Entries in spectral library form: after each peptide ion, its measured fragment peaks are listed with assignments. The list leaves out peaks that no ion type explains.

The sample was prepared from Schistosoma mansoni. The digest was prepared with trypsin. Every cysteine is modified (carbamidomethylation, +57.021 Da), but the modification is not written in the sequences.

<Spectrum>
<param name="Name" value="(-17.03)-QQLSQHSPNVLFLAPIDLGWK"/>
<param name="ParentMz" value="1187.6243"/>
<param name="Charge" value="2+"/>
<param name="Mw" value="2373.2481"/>
<mz>183.149 211.144 212.103 225.098 240.097 261.160 311.171 325.185 326.170 333.193 353.183 390.213 422.203 503.298 618.323 677.336 705.328 764.364 774.364 792.366 828.461 899.499</mz>
<i>10.2 6.0 7.1 22.3 9.0 5.2 12.7 11.5 49.4 10.5 27.9 23.7 10.2 46.6 25.8 36.8 52.0 50.8 9.8 86.8 100.0 52.1</i>
<assignment>"internal PI-CO" "internal PI" "a2" "internal HS" "b2" "internal LF" "internal PNV" "a3" "internal PID" "y2" "b3" "y3" "b4-H2O" "y4" "y5" "a6" "b6" "a7" "b7-H2O" "b7" "y7" "y8"</assignment>
</Spectrum>
Conf.: 90%